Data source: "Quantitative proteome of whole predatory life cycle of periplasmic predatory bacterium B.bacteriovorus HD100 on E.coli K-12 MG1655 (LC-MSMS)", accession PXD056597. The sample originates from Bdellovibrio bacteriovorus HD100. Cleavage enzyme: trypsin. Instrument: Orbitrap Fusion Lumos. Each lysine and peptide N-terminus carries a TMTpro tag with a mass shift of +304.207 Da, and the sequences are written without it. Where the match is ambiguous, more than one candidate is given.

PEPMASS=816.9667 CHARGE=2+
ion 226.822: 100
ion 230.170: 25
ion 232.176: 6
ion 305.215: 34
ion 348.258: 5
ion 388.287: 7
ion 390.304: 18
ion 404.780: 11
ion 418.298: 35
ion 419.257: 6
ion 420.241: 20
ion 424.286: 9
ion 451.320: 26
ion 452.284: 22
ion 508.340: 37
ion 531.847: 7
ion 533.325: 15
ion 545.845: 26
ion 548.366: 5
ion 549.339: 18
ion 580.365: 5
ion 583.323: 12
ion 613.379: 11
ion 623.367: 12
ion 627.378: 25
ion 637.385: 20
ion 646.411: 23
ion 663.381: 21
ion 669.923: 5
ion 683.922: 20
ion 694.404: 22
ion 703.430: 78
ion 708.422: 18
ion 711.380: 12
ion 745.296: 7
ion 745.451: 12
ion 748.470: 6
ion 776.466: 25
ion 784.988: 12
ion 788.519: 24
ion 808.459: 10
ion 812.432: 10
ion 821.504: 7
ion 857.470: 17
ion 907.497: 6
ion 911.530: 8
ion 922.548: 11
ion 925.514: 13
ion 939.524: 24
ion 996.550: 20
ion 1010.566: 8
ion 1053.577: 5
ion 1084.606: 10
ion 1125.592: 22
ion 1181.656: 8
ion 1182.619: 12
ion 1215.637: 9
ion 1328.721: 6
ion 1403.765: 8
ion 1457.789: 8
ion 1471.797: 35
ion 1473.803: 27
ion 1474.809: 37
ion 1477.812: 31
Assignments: 451.320 (y1) | 580.365 (y2) | 637.385 (y3) | 708.422 (y4) | 821.504 (y5) | 922.548 (y6) | 1181.656 (y8) | 452.284 (b1) | 583.323 (b2) | 711.380 (b3) | 812.432 (b4) | 925.514 (b5) | 996.550 (b6) | 1053.577 (b7) | 1182.619 (b8) | 907.497 (b5-18) | 424.286 (a1) | 808.459 (prec-17^2) | 305.215 (tag ion)
Best hit: FMQTLAGEK
Estimated confidence: 99%
Modified residues: only the fixed ones
Precursor error: -0.8 ppm
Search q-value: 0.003
Protein match: AroE protein (aroE, Q6MMW5)
Taxon: Bdellovibrio bacteriovorus
Precursor neutral mass: 1631.919 Da